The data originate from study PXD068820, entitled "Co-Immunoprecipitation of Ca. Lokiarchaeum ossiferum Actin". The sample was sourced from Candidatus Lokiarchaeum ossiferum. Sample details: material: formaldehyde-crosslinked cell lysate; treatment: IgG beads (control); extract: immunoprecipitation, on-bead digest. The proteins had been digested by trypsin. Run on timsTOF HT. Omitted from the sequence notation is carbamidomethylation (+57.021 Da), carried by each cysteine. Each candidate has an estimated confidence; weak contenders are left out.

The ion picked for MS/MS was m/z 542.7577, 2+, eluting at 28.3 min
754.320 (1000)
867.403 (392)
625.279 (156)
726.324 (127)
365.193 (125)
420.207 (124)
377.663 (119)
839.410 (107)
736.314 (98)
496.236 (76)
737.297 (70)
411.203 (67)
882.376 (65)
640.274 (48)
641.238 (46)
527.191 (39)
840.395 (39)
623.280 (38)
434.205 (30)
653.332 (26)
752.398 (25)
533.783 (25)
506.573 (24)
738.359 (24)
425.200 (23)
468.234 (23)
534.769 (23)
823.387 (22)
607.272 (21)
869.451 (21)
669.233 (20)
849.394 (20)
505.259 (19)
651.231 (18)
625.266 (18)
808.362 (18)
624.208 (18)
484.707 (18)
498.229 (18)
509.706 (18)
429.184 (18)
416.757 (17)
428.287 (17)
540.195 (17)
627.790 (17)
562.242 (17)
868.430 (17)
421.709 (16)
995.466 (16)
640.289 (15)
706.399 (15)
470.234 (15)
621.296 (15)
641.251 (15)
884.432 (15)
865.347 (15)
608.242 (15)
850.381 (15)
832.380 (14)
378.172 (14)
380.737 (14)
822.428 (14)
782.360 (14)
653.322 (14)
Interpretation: LNHMEEIQA
Probability: 98%
Modifications: none
Bonds covered: 6 of 8
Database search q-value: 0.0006
Protein match: F420-non-reducing hydrogenase vhc iron-sulfur subunit D (NEF87_002029, A0ABY6HQH3)
Taxon: Candidatus Lokiarchaeum
Measured neutral mass: 1083.501 Da
Peak annotations:
365.193,b3
377.663,b6^2
425.200,b7-H2O^2
434.205,b7^2
496.236,b4
498.229,b8^2
527.191,internal-HMEE
607.272,b5-H2O
625.279,b5
726.324,a6
736.314,b6-H2O
737.297,b6-NH3
754.320,b6
839.410,a7
849.394,b7-H2O
850.381,b7-NH3
867.403,b7
995.466,b8